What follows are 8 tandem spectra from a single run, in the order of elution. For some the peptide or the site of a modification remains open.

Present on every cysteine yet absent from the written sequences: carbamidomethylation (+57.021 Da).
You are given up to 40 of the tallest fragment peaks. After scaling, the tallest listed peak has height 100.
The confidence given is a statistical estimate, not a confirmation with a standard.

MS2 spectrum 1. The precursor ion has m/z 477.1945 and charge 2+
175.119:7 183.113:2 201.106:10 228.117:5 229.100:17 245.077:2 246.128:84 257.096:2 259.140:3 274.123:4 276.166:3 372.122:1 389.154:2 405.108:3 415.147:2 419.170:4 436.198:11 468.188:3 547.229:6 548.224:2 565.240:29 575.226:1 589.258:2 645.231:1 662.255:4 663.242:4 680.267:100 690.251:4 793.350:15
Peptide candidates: {"CIDECTR": "99%"}
Calculated monoisotopic mass: 952.3743 Da
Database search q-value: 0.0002
Precursor neutral mass: 952.374 Da
Annotated peaks:
  175.119 y1
  245.077 int(DE)
  246.128 a2
  259.140 y2-NH3
  274.123 b2
  276.166 y2
  389.154 b3
  405.108 int(DEC)
  419.170 y3-NH3
  436.198 y3
  468.188 precursor-H2O++
  547.229 y4-H2O
  565.240 y4
  662.255 y5-H2O
  663.242 y5-NH3
  680.267 y5
  793.350 y6

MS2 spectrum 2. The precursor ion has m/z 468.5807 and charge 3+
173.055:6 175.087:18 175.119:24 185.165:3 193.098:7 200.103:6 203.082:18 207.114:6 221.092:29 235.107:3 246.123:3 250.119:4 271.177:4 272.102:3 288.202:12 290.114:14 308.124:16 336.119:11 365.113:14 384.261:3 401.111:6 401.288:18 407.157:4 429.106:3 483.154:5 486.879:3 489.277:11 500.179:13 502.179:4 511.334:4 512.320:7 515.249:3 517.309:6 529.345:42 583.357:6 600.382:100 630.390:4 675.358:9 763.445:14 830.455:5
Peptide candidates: {"KSDPSLTWNSLR": "90%"}
Calculated monoisotopic mass: 1402.7205 Da
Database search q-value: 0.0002
Precursor neutral mass: 1402.720 Da
Annotated peaks:
  175.119 y1
  271.177 y2-NH3
  288.202 y2
  489.277 y4
  515.249 b5
  675.358 y5
Probable second peptide in the scan: DGYAQILR (2+), giving b2 173.055, b3 336.119, y3 401.288, b4 407.157, y4 529.345, y5 600.382, y6 763.445

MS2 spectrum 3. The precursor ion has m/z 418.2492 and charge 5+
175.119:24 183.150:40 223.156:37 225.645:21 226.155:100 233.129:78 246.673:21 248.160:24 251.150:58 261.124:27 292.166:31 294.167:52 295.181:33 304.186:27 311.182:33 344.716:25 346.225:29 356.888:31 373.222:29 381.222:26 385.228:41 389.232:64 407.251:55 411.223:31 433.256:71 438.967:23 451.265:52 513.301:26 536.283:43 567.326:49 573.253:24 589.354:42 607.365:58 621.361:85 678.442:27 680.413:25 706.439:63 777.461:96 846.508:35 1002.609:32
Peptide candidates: {"RHLISVPYKFPKPLYTK": "85%", "HLISVPYKFPKPLYTKR": "10%"}
Calculated monoisotopic mass: 2086.2092 Da
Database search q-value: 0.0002
Precursor neutral mass: 2086.210 Da
Annotated peaks for the leading candidate:
  248.160 y2
  294.167 b2
  295.181 b5-H2O++
  304.186 b5++
  311.182 y5++
  344.716 b6-H2O++
  373.222 int(KFP)
  407.251 b3
  411.223 y3
  451.265 int(HLIS)
  536.283 int(PYKF)
  589.354 b5-H2O
  607.365 b5
  621.361 y5
  678.442 a6
  706.439 b6
  846.508 y7

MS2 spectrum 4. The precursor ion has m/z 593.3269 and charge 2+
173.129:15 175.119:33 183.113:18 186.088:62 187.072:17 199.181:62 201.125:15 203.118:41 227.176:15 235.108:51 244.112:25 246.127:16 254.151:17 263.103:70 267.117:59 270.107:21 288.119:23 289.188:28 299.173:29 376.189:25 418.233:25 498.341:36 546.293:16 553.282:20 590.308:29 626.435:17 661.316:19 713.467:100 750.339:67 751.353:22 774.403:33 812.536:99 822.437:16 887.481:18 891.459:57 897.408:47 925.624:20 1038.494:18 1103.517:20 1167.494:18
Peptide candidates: {"ANLLLDGVENK": "90%"}
Calculated monoisotopic mass: 1184.6401 Da
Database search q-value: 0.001
Precursor neutral mass: 1184.639 Da
Annotated peaks:
  186.088 b2
  299.173 b3
  546.293 y5
  661.316 y6
  774.403 y7
  887.481 y8

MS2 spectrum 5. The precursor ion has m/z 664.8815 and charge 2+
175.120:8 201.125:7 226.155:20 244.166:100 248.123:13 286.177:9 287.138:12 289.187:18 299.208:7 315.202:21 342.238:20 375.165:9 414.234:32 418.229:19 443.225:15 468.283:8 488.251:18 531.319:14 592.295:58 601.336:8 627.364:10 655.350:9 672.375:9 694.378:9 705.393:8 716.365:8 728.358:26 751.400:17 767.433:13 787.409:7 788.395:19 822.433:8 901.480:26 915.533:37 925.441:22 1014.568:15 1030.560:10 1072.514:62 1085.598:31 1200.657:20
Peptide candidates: {"KGLDPYNLLAPK": "99%"}
Calculated monoisotopic mass: 1327.7500 Da
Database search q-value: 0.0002
Precursor neutral mass: 1327.748 Da
Annotated peaks:
  226.155 y2-H2O
  244.166 y2
  299.208 b3
  315.202 y3
  375.165 int(PYN)
  414.234 b4
  488.251 int(PYNL)
  601.336 int(PYNLL)
  672.375 int(PYNLLA)
  788.395 b7
  901.480 b8
  915.533 y8
  1014.568 b9
  1030.560 y9
  1085.598 b10
  1200.657 y11

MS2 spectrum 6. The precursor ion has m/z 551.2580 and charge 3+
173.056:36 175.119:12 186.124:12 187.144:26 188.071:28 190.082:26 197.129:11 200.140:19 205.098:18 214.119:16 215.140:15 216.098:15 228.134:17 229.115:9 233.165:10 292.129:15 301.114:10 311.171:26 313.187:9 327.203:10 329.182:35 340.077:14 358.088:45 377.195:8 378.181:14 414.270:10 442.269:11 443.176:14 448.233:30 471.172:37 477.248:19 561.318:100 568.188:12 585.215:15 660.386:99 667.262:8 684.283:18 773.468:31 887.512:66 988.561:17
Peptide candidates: {"FLDDNINDDIVCAK": "60%"}
Precursor neutral mass: 1650.752 Da
Annotated peaks:
  200.140 y2-H2O
  233.165 a2
  378.181 y3
  477.248 y4
Probable second peptide in the scan: LTNLVIAMAR (2+), giving y1 175.119, b2 215.140, b3 329.182, y3 377.195, b4 442.269, y4 448.233, y5 561.318, y6 660.386, y7 773.468, y8 887.512, y9 988.561

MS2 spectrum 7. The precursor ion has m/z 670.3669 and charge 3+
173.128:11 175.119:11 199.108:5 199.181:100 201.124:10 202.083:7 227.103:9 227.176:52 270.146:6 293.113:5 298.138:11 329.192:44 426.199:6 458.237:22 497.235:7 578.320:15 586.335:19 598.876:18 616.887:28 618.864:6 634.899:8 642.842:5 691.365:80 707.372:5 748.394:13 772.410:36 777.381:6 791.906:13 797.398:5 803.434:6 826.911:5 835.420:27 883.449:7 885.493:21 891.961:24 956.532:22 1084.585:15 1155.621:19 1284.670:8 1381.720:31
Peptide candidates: {"LILSSNPEAQALWKEPGR": "99%"}
Calculated monoisotopic mass: 2008.0742 Da
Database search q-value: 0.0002
Precursor neutral mass: 2008.079 Da
Annotated peaks:
  173.128 int(LS-CO)
  175.119 y1
  199.108 int(PE-CO)
  199.181 a2
  201.124 int(LS)
  202.083 int(SN)
  227.103 int(PE)
  227.176 b2
  298.138 int(PEA)
  329.192 y3
  426.199 int(PEAQ)
  458.237 y4
  497.235 int(PEAQA)
  578.320 y10++
  586.335 y5
  642.842 y11++
  691.365 y12++
  748.394 y13++
  772.410 y6
  791.906 y14++
  826.911 y15-NH3++
  835.420 y15++
  883.449 y16-NH3++
  885.493 y7
  891.961 y16++
  956.532 y8
  1084.585 y9
  1155.621 y10
  1284.670 y11
  1381.720 y12

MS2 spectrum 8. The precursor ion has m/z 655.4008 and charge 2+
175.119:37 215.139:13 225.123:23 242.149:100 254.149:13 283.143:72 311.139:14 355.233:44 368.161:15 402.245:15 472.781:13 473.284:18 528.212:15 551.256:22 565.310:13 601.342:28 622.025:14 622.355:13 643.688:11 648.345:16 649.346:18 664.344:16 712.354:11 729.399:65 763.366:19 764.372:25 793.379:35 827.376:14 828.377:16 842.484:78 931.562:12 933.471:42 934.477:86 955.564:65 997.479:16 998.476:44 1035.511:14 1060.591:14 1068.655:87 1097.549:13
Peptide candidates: {"LQLLLQQVQAR": "99%"}
Calculated monoisotopic mass: 1308.7878 Da
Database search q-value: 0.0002
Precursor neutral mass: 1308.787 Da
Annotated peaks:
  175.119 y1
  225.123 b2-NH3
  242.149 b2
  355.233 b3
  473.284 y4
  601.342 y5
  729.399 y6
  842.484 y7
  955.564 y8
  1068.655 y9
Probable second peptide in the scan: FYGLDM(ox)YGGLR (2+), giving b2 311.139, b3 368.161, y4 402.245, y5 565.310, y7 827.376, y9 997.479

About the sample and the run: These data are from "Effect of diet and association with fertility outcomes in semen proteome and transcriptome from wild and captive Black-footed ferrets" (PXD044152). Source species: Mustela nigripes. Semen from wild and captive black-footed ferrets kept on different diets (wild prairie dog diet, control horsemeat diet, vitamin E supplemented diet, carcass diet) was profiled by proteomics and transcriptomics to explore links between diet, captivity and fertility. For proteomics, semen from animals of the same diet group was pooled because protein amounts were small. Sample conditions: material: semen (pooled by diet group); method: C18 nanoLC 60 min, Orbitrap Exploris 480, data-dependent acquisition. Proteolytic enzyme: trypsin.